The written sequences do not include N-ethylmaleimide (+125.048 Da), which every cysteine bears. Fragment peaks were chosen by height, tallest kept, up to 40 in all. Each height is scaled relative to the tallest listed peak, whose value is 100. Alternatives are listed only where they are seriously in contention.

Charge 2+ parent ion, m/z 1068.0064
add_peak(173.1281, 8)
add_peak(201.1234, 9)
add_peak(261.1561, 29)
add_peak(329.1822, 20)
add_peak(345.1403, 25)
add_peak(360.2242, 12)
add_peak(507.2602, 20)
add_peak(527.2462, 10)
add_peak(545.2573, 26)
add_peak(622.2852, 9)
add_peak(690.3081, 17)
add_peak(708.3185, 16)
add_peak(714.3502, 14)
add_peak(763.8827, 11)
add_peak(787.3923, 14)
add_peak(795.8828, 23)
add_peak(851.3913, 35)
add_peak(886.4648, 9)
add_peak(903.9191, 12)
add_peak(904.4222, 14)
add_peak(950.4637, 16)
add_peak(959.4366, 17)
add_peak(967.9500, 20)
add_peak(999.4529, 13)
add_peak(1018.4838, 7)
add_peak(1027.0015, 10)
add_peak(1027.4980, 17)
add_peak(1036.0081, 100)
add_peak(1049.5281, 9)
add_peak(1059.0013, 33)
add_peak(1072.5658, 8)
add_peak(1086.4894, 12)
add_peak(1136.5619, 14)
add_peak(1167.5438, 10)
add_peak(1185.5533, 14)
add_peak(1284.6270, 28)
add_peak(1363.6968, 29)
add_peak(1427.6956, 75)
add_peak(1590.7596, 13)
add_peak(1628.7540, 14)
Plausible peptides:
* TVQTDYPGHSVVGTADM(ox)VGGK, high, 99%
Mods: oxidation on M17 | Elemental formula: C90H143N25O33S | Precursor mass error: -0.9 ppm | Bonds covered: 12 of 20 | Protein's organism: Drosophila melanogaster
Peaks accounted for:
a_2	173.1281
b_2	201.1234
y_3	261.1561
b_3	329.1822
internal-QTD	345.1403
y_4	360.2242
y_5	507.2602
b_5-H2O	527.2462
b_5	545.2573
y_6	622.2852
b_6-H2O	690.3081
b_6	708.3185
y_15²⁺	714.3502
y_16-CH4SO²⁺	763.8827
y_9-CH4SO	787.3923
y_16²⁺	795.8828
y_9	851.3913
y_10-CH4SO	886.4648
y_18²⁺	903.9191
y_18²⁺ M+1	904.4222
y_10	950.4637
y_19-NH3²⁺	959.4366
y_19²⁺	967.9500
b_9	999.4529
p-CH4SO²⁺	1036.0081
y_11	1049.5281
p-H2O²⁺	1059.0013
y_12-CH4SO	1072.5658
b_10	1086.4894
y_12	1136.5619
b_11-H2O	1167.5438
b_11	1185.5533
b_12	1284.6270
y_15-CH4SO	1363.6968
y_15	1427.6956
y_16	1590.7596
b_16	1628.7540

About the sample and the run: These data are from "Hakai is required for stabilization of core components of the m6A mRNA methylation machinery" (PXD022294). Species of origin: Drosophila melanogaster. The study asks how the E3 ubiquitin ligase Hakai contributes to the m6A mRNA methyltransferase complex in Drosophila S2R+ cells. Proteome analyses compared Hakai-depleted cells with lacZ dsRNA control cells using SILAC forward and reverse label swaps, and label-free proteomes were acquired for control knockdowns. Experimental condition: strain: S2R+; material: cells; genotype: control knockdown (lacZ dsRNA). Digest: trypsin. Which instrument and fragmentation? Q Exactive Plus and HCD.